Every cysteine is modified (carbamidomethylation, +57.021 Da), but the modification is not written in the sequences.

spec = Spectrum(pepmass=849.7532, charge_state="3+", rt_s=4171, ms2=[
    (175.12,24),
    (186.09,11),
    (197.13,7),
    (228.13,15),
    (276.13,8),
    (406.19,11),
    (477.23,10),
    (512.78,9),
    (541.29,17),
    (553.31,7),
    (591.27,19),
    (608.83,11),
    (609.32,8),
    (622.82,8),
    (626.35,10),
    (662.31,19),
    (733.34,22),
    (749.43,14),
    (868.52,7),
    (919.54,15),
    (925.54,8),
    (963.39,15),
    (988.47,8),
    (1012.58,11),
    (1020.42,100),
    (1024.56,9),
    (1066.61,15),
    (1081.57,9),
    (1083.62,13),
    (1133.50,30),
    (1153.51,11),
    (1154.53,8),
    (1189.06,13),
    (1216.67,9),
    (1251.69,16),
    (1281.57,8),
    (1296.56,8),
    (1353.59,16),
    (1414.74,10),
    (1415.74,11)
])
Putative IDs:
1. VAPERPVGLFQGYLGDDAANAACR (99%)
Modified residues: only the fixed ones; Calculated mass: 2546.2336 Da; Intensity explained: 69%; Bond coverage: 15 of 23; Taxon: Myxococcus xanthus; Observed mass: 2546.238 Da; Order taken from the database: V1-R5, P6-V7, G8-L9, A22-C23
Peak identities: [(175.12, "y1"), (406.19, "y3"), (477.23, "y4"), (591.27, "y5"), (662.31, "y6"), (733.34, "y7"), (963.39, "y9"), (1020.42, "y10"), (1133.50, "y11"), (1296.56, "y12"), (1353.59, "y13"), (553.31, "b5"), (749.43, "b7"), (919.54, "b9"), (1066.61, "b10"), (1251.69, "b12"), (626.35, "b12++"), (1414.74, "b13"), (186.09, "internal QG"), (197.13, "internal PV"), (276.13, "internal FQ"), (1415.74, "b13 13C")]

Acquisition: Sample from Myxococcus xanthus DK 1622. Sample details: strain: DK1622 derivative. For digestion, trypsin was used. Tandem mass spectra were obtained on Q Exactive.